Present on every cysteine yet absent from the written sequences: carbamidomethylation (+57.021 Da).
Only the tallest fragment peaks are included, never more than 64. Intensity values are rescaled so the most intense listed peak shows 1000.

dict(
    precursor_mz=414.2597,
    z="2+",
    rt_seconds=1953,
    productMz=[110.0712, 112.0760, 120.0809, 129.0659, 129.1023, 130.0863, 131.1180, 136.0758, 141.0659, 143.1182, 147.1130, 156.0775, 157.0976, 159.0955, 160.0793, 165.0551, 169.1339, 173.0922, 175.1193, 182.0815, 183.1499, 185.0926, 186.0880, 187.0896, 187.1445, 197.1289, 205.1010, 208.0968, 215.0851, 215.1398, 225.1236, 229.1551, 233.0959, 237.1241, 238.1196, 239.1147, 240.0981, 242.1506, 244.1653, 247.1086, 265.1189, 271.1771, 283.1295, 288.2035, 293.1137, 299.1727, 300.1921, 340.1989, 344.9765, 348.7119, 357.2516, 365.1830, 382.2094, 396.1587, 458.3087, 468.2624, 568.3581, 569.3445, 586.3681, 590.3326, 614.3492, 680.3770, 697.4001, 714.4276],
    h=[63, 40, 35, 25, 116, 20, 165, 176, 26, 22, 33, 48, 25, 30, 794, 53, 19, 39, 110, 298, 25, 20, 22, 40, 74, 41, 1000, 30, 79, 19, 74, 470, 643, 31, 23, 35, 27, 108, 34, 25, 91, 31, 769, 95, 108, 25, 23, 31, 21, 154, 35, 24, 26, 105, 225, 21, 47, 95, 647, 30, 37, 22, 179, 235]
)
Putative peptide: IQQGIIR
Reliability: 95%
PTMs: none
Chemical formula: C36H66N12O10
Calculated mass: 826.5025 Da
Precursor mass error: +2.8 ppm
Share of listed intensity explained: 23%
Cleavages seen: 5 of 6
Observed mass: 826.505 Da
Residues whose order the peaks leave open: G4-I5
Identified fragments:
| m/z | ion |
|---|---|
| 175.1193 | y1+ |
| 225.1236 | b2-NH3+ |
| 242.1506 | b2+ |
| 271.1771 | y2-NH3+ |
| 288.2035 | y2+ |
| 299.1727 | internal QGI |
| 458.3087 | y4+ |
| 569.3445 | y5-NH3+ |
| 586.3681 | y5+ |
| 697.4001 | y6-NH3+ |
| 714.4276 | y6+ |

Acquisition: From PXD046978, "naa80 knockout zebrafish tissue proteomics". Biological source: Danio rerio. Conditions of this sample: material: gut; genotype: wild type. The digest was prepared with trypsin. The fragmentation method was HCD, and the measurements were made on Orbitrap Exploris 480.